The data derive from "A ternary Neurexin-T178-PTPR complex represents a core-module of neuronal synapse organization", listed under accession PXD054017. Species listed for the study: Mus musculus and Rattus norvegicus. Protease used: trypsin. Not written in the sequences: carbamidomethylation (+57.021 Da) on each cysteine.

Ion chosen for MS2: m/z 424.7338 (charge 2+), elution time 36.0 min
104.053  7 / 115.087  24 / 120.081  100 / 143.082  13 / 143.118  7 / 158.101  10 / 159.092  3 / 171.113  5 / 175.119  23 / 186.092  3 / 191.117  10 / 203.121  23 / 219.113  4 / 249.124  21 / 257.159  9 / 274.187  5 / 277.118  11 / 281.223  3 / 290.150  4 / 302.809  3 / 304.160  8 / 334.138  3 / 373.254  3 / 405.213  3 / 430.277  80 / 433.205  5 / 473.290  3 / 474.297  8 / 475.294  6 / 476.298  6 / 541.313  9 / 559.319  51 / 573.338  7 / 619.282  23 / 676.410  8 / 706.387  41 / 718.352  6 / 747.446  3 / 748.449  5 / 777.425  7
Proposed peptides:
1. AAFEGVVR (firm)
Modifications: none | Error: -2.5 ppm | Explained intensity: 74% | Backbone bonds with an ion: 7 of 7 | Precursor neutral mass: 847.453 Da
Interpreted peaks: y1+ = 175.119, y2+ = 274.187, y3+ = 373.254, y4+ = 430.277, y5+ = 559.319, y6+ = 706.387, y7+ = 777.425, b2+ = 143.082, b3+ = 290.150, y2-NH3+ = 257.159, y5-H2O+ = 541.313, a2+ = 115.087, internal AF-CO = 191.117, internal AF = 219.113, internal FE-CO = 249.124, internal FE = 277.118, internal FEG = 334.138, internal FEGV = 433.205, imm(F) = 120.081